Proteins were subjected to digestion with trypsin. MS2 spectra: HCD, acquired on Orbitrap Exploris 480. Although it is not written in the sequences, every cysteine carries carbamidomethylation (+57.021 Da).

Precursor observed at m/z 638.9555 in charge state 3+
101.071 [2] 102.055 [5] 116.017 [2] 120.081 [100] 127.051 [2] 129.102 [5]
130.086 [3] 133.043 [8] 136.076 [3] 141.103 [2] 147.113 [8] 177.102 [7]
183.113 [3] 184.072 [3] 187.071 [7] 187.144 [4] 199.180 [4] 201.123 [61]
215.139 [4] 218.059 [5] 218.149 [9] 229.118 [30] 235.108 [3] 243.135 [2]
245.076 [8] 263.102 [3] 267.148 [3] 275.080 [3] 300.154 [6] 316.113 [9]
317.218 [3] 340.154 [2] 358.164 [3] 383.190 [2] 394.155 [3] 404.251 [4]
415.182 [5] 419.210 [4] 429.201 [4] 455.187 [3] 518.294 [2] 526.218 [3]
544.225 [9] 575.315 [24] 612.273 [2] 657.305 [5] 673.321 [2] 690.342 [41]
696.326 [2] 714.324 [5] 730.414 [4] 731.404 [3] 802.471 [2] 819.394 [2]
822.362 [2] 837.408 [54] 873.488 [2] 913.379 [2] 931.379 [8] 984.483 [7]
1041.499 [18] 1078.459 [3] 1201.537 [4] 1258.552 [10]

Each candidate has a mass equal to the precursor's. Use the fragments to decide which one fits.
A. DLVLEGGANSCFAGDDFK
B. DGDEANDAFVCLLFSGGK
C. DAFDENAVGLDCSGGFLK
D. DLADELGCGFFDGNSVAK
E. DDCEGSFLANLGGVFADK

D - DLADELGCGFFDGNSVAK. The b and y ion matches total 2 for A, 1 for B, 2 for C, 21 for D and 1 for E.

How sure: very high
Explained peaks: 102.055 is imm(E), 120.081 is imm(F), 129.102 is y1-H2O, 130.086 is y1-NH3, 133.043 is imm(C(cam)), 147.113 is y1, 187.071 is internal AD, 201.123 is a2, 215.139 is internal EL-CO, 218.059 is internal GC, 218.149 is y2, 229.118 is b2, 235.108 is internal FD-CO, 243.135 is internal EL, 245.076 is internal DE, 263.102 is internal FD, 275.080 is internal GCG, 300.154 is b3, 316.113 is internal ADE, 317.218 is y3, 358.164 is internal DEL, 404.251 is y4, 415.182 is b4, 419.210 is y8²⁺, 429.201 is internal LADE, 518.294 is y5, 526.218 is b5-H2O, 544.225 is b5, 575.315 is y6, 657.305 is b6, 673.321 is y7-NH3, 690.342 is y7, 696.326 is b7-H2O, 714.324 is b7, 819.394 is y8-H2O, 837.408 is y8, 913.379 is b9-H2O, 931.379 is b9, 984.483 is y9, 1041.499 is y10, 1078.459 is b10, 1201.537 is y11, 1258.552 is y12